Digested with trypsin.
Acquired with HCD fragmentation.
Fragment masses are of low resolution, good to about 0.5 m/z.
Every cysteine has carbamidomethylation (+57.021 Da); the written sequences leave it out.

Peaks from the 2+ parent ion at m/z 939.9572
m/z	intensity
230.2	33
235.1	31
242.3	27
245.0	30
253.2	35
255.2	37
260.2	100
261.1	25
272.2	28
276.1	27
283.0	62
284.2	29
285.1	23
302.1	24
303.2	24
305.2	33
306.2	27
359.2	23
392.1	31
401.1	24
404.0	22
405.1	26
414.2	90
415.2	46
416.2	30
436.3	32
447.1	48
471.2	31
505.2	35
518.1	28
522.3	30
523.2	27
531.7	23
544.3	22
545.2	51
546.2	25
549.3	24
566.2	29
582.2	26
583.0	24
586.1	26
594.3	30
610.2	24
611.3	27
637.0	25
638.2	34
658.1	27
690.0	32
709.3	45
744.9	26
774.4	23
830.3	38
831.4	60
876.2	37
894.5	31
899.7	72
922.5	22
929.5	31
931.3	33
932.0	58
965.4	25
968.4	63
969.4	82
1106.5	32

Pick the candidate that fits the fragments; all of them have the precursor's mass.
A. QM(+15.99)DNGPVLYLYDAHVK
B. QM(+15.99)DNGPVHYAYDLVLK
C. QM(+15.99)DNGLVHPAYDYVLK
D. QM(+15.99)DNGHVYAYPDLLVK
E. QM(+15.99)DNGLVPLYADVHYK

Choice C (QM(+15.99)DNGLVHPAYDYVLK). Series b and y, matched ions: 5 for A, 7 for B, 10 for C, 5 for D and 7 for E.

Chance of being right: 99%
Fragment matches:
| m/z | ion |
|---|---|
| 242.3 | y2-H2O |
| 260.2 | y2 |
| 276.1 | b2 |
| 359.2 | y3 |
| 505.2 | b4 |
| 522.3 | y4 |
| 544.3 | b5-H2O |
| 545.2 | b5-NH3 |
| 546.2 | b5-NH3 isotope |
| 658.1 | b6-NH3 |
| 744.9 | y13^2+ |
| 774.4 | b7 |
| 876.2 | y15^2+ |
| 931.3 | precursor-H2O^2+ |
| 968.4 | y8 |